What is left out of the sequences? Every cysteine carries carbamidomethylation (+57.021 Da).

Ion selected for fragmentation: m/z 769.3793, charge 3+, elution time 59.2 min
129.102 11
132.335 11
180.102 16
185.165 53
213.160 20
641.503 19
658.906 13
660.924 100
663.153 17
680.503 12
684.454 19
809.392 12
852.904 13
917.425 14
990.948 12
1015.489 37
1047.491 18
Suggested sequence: VILM[+15.9949]ESLCQQSDKLEHFGR (confidence 0.90)
PTMs: oxidation on M4
Elemental formula: C98H160N28O32S2
Share of listed intensity explained: 45%
Bonds covered: 5 of 18
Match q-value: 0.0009
Source protein: Cytospin-A (Specc1l, Q2KN98)
Position in protein: 444-462
Order taken from the database: V1-I2, L7-R19
Fragment assignments:
185.165 → a2
213.160 → b2
809.392 → y13^2
852.904 → y14^2
917.425 → y15^2
990.948 → y16^2
1015.489 → y17-CH4SO^2
1047.491 → y17^2

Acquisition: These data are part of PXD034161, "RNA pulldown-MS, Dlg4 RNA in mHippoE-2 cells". This one is from Mus musculus. The study seeks RNA-binding proteins that prefer m6A-modified RNA, using a biotinylated RNA bait from a known m6A site in the Dlg4 (PSD-95) mRNA 3'-UTR. Lysates of a mouse hippocampal cell line were pulled down with m6A-RNA, unmodified A-RNA or no RNA, and the eluates were compared by proteomics. Conditions of this sample: strain: mHippoE-2; material: hippocampal cell line lysate; extract: RNA pulldown, streptavidin-agarose, biotin elution. Digestion enzyme: trypsin. Which instrument? Q Exactive HF.